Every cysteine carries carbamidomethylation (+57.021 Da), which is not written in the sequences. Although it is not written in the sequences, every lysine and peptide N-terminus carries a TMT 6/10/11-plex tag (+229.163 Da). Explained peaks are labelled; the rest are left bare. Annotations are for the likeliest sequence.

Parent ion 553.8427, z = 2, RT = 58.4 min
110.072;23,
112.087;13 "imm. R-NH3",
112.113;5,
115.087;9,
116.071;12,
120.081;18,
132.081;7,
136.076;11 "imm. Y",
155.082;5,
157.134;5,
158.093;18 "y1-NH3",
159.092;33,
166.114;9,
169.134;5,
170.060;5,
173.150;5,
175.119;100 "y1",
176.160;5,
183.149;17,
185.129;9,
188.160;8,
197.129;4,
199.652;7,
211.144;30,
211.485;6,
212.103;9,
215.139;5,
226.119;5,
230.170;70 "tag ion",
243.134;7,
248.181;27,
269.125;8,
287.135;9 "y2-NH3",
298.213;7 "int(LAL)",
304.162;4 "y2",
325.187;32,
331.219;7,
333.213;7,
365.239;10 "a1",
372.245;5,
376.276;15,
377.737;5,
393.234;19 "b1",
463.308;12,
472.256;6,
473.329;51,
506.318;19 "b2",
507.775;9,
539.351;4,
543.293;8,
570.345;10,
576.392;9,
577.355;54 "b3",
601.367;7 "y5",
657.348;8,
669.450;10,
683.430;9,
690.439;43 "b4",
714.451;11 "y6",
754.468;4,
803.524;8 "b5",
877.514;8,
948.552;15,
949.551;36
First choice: YLALIER
Chance of being right: 99%
Alternative assignments: none
Formula: C49[13C]4H88N11[15N]O13
Precursor mass error: +0.9 ppm
Explained intensity: 42%
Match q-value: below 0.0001
Source protein: HNH nuclease domain-containing protein (Synpcc7942_2307, Q31KT2)
Protein positions: 321-327
Measured neutral mass: 1105.671 Da
Residues whose order the peaks leave open: none

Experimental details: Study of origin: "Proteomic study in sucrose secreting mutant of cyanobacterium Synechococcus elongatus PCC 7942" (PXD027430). The sample was prepared from Synechococcus elongatus PCC 7942 = FACHB-805. Experimental condition: strain: PCC 7942. Enzymatic digestion was performed using trypsin. Instrument | Q Exactive HF.